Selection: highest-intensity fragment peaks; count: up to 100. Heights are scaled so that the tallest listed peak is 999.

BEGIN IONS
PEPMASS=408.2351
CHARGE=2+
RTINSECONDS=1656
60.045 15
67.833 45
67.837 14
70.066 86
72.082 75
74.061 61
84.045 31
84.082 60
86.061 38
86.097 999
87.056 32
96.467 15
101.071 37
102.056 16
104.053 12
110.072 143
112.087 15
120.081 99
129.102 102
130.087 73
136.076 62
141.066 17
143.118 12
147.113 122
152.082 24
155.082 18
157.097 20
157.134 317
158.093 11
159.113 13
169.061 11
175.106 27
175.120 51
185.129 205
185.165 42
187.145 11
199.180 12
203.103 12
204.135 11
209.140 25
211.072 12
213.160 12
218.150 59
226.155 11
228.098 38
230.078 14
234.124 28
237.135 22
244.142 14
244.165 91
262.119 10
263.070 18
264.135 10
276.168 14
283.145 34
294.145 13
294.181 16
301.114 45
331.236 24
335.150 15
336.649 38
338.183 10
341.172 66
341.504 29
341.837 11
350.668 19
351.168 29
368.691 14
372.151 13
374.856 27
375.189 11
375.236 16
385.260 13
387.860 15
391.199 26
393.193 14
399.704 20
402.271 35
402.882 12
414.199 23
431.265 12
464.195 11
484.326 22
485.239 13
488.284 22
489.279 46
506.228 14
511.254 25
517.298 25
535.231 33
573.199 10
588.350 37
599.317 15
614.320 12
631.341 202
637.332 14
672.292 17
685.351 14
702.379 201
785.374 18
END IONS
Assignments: 147.113 [y1+], 218.150 [y2+], 331.236 [y3+], 402.271 [y4+], 517.298 [y5+], 631.341 [y6+], 702.379 [y7+], 185.129 [b2+], 414.199 [b4+], 485.239 [b5+], 129.102 [y1-H2O+], 130.087 [y1-NH3+], 614.320 [y6-NH3+], 685.351 [y7-NH3+], 157.134 [a2+], 230.078 [ND internal], 301.114 [AND internal], 372.151 [ANDA internal], 84.082 [K-NH3 immonium], 86.097 [L/I immonium], 87.056 [N immonium]
Sequence: LANDALAK (prob. 99%)
Formula: C35H62N10O12
Error: +1.0 ppm
Intensity explained: 55%
Cleavages seen: 7 of 7
Protein's organism: Pristionchus pacificus
Measured neutral mass: 814.456 Da
Residues the ladder does not order: none

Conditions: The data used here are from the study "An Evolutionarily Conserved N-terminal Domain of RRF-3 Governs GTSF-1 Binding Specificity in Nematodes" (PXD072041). Species in the dataset: Caenorhabditis briggsae and Pristionchus pacificus. Recorded for this sample: material: whole animals (gravid adults); genotype: wild type; treatment: IgG control (rabbit IgG); time: adult; extract: immunoprecipitation. For digestion, trypsin was used. Tandem mass spectra were obtained on Q Exactive Plus by means of HCD fragmentation.